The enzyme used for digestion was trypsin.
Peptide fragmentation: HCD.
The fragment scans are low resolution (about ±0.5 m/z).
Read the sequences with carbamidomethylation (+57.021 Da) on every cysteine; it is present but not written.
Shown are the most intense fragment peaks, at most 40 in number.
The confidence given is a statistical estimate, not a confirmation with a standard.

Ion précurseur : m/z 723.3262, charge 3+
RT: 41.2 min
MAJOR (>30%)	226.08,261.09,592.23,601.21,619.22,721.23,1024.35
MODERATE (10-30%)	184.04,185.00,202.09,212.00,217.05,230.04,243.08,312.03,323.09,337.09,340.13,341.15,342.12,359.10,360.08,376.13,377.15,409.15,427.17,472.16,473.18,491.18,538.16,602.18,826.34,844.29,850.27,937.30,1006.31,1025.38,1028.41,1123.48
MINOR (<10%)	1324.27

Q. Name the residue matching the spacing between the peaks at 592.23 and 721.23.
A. The observed gap, 129.00, agrees with the residue mass of glutamate (E), 129.04.

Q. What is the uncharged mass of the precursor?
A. 2166.957 Da, where the mass equals 3 times (m/z − 1.00728).

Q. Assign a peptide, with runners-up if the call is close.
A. {"QTFLEPQNSVSSEETDDNK": 0.99}

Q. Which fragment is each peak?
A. [(1024.35, "y9"), (601.21, "b5-H2O"), (619.22, "b5"), (721.23, "y6"), (592.23, "y5"), (261.09, "y2"), (937.30, "y8"), (491.18, "y4"), (359.10, "b3-H2O or y3-NH3"), (473.18, "b4-NH3 or y4-H2O"), (1025.38, "y9 13C"), (377.15, "b3"), (230.04, "b2"), (212.00, "b2-H2O"), (376.13, "y3"), (1123.48, "y10"), (243.08, "y2-H2O"), (850.27, "y7"), (472.16, "b4-H2O"), (844.29, "b7"), (202.09, "a2"), (826.34, "b7-H2O"), (1028.41, "b9-NH3"), (1006.31, "y9-H2O")]